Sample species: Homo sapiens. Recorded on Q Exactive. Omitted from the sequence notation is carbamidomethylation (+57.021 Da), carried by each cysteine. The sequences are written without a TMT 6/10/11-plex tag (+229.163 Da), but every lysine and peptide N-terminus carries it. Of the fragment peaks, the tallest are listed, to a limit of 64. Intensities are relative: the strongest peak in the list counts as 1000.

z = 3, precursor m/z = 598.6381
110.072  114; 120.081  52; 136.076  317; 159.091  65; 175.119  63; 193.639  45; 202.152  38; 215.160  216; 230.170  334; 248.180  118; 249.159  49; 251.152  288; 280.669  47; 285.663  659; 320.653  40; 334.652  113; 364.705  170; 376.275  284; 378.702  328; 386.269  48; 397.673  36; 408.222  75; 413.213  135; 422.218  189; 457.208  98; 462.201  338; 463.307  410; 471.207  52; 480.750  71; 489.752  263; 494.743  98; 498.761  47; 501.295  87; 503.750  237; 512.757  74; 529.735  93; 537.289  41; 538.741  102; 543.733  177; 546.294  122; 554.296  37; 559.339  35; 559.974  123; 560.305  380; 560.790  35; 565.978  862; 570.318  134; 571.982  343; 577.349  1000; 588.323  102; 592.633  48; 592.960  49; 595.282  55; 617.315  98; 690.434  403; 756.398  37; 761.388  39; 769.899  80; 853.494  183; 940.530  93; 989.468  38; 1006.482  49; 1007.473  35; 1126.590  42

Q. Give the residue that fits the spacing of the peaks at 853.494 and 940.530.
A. The residue matching the gap of 87.036 is serine (S), residue mass 87.032.

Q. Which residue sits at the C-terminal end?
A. Lysine [K].

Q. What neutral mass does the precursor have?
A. 1792.892 Da, where the mass equals 3 times (m/z − 1.00728).

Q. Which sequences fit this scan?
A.
  RDS(ph)WSYINSK: almost certain, 99%

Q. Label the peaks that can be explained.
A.
577.35  y3
565.98  p-H3PO4^3
285.66  b3-H3PO4^2
463.31  y2
690.43  y4
462.20  b5-H2O^2
230.17  tag ion
378.70  b4-H3PO4^2
136.08  imm Y
251.15  b2^2
376.28  y1
503.75  b6-H3PO4^2
422.22  b5-H3PO4^2
853.49  y5
543.73  b6-H2O^2
570.32  b3-H3PO4
334.65  b3^2
617.32  b8-H3PO4^2
940.53  y6
501.30  b2
159.09  imm W
471.21  b5^2
592.96  p-NH3^3
1006.48  b6-H3PO4
386.27  b1
592.63  p-H2O^3
280.67  y3-NH3^2
193.64  b1^2
756.40  b4-H3PO4
1007.47  b6-H3PO4 13C
559.34  y3-H2O

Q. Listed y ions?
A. y1, y2, y3, y4, y5 and y6.